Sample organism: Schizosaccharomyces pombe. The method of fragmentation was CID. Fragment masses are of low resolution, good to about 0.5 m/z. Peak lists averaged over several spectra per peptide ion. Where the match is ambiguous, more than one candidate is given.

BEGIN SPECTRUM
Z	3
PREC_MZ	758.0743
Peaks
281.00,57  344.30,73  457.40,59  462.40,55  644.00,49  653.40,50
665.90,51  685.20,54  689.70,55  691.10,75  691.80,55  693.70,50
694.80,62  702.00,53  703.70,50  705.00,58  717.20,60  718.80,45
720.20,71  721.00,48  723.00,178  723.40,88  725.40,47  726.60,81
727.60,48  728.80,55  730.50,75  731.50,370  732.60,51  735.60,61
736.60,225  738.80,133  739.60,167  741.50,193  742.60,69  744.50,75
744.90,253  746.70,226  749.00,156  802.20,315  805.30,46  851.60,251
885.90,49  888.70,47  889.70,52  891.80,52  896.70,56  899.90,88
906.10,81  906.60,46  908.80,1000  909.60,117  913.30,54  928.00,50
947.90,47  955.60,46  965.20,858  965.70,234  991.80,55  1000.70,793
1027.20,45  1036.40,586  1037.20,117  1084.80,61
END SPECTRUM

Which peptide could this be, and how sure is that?
NSAAINVNTGTVTHFVALAPFK - 99%

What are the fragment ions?
908.80,y17^2
965.20,y18^2
1000.70,y19^2
1036.40,y20^2
802.20,y15^2
744.90,y14^2
851.60,y16^2
899.90,y17-18^2 or y17-17^2
906.10,b18^2
344.30,b4
462.40,y4
665.90,y12^2

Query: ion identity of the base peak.
m/z 908.80 corresponds to y17^2, i.e. the last 17 residues (NVNTGTVTHFVALAPFK), charge 2+.